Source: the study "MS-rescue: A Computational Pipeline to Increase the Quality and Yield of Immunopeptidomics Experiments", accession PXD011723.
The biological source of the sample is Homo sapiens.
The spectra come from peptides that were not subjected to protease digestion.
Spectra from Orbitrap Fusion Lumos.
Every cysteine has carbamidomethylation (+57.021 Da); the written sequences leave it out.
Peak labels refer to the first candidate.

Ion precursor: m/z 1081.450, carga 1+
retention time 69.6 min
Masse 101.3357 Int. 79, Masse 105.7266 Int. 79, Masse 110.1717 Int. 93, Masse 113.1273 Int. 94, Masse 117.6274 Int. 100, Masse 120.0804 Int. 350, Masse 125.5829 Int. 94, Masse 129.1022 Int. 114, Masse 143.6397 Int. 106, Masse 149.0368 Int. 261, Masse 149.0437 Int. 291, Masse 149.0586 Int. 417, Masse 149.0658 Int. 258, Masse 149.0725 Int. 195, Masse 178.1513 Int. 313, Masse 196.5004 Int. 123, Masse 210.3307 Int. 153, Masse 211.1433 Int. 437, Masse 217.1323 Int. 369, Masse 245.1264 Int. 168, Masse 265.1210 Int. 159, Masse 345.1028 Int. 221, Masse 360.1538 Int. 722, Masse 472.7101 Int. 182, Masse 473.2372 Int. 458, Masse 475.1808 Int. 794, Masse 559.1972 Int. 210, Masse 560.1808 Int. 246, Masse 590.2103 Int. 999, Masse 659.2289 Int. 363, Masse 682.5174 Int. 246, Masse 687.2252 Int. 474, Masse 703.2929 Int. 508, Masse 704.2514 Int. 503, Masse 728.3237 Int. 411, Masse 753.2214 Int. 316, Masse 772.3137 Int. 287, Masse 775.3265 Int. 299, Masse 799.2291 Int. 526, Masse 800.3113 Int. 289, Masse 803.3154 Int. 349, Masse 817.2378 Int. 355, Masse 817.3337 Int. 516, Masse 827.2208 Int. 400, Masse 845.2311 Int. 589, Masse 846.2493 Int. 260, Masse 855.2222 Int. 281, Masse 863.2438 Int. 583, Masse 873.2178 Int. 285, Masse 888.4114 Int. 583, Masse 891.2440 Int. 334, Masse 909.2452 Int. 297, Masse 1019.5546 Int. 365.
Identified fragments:
| m/z | ion |
|---|---|
| 120.0804 | imm F |
| 211.1433 | b2 |
| 265.1210 | y2 |
| 473.2372 | b4 |
| 703.2929 | b6 |
| 800.3113 | b7-NH3 |
| 817.3337 | b7 |
Possible peptides:
1. LPFDDDNVM[+15.9949], 99%
Bonds covered: 4 of 8
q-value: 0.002
Protein match: Maternal embryonic leucine zipper kinase (MELK, Q14680)
Order not shown by the fragments: L1-P2, F3-D4, V8-M9